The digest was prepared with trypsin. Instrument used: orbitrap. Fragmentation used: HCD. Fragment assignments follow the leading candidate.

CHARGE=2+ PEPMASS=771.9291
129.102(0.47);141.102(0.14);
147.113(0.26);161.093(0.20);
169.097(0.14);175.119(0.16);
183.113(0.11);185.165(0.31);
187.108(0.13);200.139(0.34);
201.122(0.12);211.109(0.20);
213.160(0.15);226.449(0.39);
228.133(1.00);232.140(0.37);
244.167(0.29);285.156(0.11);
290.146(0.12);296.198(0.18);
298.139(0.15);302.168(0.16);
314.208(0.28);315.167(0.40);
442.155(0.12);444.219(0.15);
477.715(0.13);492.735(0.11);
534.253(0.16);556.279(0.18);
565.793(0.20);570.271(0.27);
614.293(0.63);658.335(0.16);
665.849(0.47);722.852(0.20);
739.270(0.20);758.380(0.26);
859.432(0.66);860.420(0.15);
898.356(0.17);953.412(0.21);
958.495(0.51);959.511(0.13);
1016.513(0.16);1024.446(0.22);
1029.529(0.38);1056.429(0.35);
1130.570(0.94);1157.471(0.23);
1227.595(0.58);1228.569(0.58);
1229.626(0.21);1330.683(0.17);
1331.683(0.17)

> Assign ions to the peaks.
1130.57,y11+
859.43,y8+
958.50,y9+
665.85,y13++
315.17,internal-GEK
1029.53,y10+
232.14,y2+
185.17,a2+
314.21,b3+
758.38,y7+
565.79,y11++
296.20,b3-H2O+
1331.68,y13+ iso1
1330.68,y13+
302.17,internal-TVT
175.12,y1+
444.22,y4+
213.16,b2+

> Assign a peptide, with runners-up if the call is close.
* LVTVTAVTGEKPDGR [near certain]

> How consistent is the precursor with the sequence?
A theoretical m/z of 771.9279 puts the error at +1.5 ppm.

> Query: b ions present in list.
b2 and b3.

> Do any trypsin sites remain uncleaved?
None present.